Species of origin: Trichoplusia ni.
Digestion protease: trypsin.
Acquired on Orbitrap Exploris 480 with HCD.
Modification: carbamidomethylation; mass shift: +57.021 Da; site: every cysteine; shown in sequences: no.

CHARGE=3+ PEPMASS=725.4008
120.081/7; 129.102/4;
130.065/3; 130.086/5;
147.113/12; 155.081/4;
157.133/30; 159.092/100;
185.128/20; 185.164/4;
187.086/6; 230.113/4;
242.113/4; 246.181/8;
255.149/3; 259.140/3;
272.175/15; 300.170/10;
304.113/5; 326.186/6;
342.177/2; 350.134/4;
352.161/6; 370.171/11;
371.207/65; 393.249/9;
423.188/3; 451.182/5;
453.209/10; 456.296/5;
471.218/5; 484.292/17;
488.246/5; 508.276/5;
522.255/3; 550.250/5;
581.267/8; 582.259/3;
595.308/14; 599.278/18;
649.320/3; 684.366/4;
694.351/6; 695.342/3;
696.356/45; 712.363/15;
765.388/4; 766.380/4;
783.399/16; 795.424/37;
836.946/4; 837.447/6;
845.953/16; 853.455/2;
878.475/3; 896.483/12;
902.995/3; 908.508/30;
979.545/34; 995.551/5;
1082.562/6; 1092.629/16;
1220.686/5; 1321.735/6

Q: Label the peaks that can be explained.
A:
m/z 147.113: y1
m/z 246.181: y2
m/z 393.249: y3
m/z 508.276: y4
m/z 595.308: y5
m/z 696.356: y6
m/z 795.424: y7
m/z 908.508: y8
m/z 979.545: y9
m/z 1092.629: y10
m/z 1220.686: y11
m/z 1321.735: y12
m/z 845.953: y16^2+
m/z 185.128: b2
m/z 371.207: b3
m/z 484.292: b4
m/z 853.455: b8
m/z 1082.562: b10
m/z 129.102: y1-H2O
m/z 130.086: y1-NH3
m/z 836.946: y16-H2O^2+
m/z 837.447: y16-NH3^2+
m/z 157.133: a2
m/z 456.296: a4
m/z 155.081: PG internal
m/z 230.113: QT internal
m/z 242.113: PGS internal
m/z 272.175: IW-CO internal
m/z 300.170: IW internal
m/z 304.113: TSD internal
m/z 350.134: SDF internal
m/z 370.171: PGSQ internal
m/z 451.182: TSDF internal
m/z 471.218: PGSQT internal
m/z 599.278: PGSQTQ internal
m/z 120.081: imm. F
m/z 159.092: imm. W

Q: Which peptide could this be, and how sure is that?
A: AIWLPGSQTQLALVTSDFVK (secure)

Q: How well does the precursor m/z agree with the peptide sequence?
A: The computed m/z is 725.4000; the error is therefore +1.0 ppm.

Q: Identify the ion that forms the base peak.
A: At m/z 159.092 the ion is imm. W, which denotes the immonium ion of tryptophan.